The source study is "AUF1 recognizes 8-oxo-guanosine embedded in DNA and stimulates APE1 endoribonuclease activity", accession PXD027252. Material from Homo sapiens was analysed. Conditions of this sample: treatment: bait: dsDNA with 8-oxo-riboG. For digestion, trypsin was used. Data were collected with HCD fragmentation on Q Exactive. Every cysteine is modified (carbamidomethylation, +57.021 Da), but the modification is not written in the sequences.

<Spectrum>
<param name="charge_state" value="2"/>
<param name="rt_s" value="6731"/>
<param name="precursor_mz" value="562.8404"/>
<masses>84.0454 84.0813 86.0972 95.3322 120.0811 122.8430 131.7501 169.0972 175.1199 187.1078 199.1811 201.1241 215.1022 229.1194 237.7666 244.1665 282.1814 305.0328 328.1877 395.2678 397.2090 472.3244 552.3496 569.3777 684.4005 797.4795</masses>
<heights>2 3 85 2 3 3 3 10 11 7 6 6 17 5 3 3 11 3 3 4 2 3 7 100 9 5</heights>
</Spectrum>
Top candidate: VDILDPALLR (prob. 99%)
PTMs: none | Molecular formula: C51H89N13O15 | Calculated monoisotopic mass: 1123.6601 Da | Explained intensity: 91% | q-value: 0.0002 | Protein: 26S proteasome regulatory subunit 6A (PSMC3, P17980) | Protein positions: 335-344
Assigned peaks: y1+ = 175.1199; y4+ = 472.3244; y5+ = 569.3777; y6+ = 684.4005; y7+ = 797.4795; b2+ = 215.1022; b3+ = 328.1877; y5-NH3+ = 552.3496; a2+ = 187.1078; int. PA = 169.0972; int. DI-CO = 201.1241; int. DI = 229.1194; int. PAL = 282.1814; int. PALL = 395.2678; int. LDPA = 397.2090; immonium L/I = 86.0972